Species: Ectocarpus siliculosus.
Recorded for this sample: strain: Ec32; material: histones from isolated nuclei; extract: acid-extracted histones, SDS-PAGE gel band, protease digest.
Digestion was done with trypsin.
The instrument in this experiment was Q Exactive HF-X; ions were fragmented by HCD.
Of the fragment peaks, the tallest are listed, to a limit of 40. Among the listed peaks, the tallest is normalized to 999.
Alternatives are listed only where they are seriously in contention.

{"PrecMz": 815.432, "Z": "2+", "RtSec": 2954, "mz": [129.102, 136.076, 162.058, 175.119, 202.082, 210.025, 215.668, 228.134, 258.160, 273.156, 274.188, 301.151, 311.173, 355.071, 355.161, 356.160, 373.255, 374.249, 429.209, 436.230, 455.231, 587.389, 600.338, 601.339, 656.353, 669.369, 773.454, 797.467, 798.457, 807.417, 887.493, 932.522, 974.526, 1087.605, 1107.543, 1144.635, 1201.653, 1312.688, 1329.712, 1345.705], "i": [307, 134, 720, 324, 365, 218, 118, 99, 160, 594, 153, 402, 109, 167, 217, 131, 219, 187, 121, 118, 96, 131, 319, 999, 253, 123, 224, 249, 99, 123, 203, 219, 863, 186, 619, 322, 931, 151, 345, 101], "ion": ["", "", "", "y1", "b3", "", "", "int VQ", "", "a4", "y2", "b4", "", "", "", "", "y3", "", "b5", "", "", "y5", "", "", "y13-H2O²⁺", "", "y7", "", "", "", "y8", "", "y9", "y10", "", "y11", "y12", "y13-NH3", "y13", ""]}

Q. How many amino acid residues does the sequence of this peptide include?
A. Length: 17 residues.

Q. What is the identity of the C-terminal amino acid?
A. Arginine (R)

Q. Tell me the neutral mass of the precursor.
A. By the relation M = (m/z − 1.00728) × 2, M is 1628.849 Da.

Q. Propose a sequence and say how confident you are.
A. SGGVQGGISNGETIVVR (confidence 0.99)

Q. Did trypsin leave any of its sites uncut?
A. None were missed.

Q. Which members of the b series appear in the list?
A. b3, b4 and b5.

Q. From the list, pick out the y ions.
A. y1, y2, y3, y5, y7, y8, y9, y10, y11, y12 and y13.

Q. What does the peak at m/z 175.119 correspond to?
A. m/z 175.119 is due to y1, that is, the last residue (R), charge 1+.